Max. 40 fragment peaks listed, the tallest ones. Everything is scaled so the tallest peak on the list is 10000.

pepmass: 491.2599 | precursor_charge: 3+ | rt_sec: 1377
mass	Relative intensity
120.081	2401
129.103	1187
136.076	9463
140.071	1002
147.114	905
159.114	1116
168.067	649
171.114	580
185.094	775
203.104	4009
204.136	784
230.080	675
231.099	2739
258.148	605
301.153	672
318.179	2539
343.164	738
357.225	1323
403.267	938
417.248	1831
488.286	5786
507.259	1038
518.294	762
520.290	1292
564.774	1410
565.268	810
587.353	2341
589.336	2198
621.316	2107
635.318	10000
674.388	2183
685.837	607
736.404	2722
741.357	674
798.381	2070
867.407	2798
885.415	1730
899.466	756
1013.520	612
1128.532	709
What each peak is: 147.114 y1 +K; 204.136 y2 +G; 318.179 y3 +N; 417.248 y4 +V; 488.286 y5 +A; 587.353 y6 +V; 674.388 y7 +S; 357.225 b3 +RSL; 520.290 b4 +Y; 635.318 b5 +D; 798.381 b6 +Y; 885.415 b7 +S; 129.103 y1-H2O; 301.153 y3-NH3; 867.407 b7-H2O; 171.114 int(VA); 258.148 int(SVA); 136.076 imm(Y)
Sequence: RSLYDYSVAVNGK (prob. 0.99)
Modifications: none
Chemical formula: C65H102N18O21
Calculated monoisotopic mass: 1470.7467 Da
Explained intensity: 62%
Bonds covered: 10 of 12
Measured neutral mass: 1470.758 Da
Stretches of unproven order: R1-L3
Probable co-eluting peptide: TELDNYFADKQK, charge 3, m/z 491.24; its peaks: 231.099 b2; 403.267 y3; 518.294 y4; 589.336 y5; 736.404 y6; 899.466 y7; 1128.532 y9

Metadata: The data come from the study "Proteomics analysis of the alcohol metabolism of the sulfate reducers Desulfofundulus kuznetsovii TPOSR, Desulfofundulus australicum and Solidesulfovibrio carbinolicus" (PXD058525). Experimental condition: material: cells; genotype: wild type; treatment: electron donor: methanol; dose: 20 mM; medium: sulfate basal medium with cobalt and vitamin B12; time: mid-exponential phase. The peptides come from proteins digested with trypsin. Instrument = Orbitrap Exploris 480; fragmentation = HCD.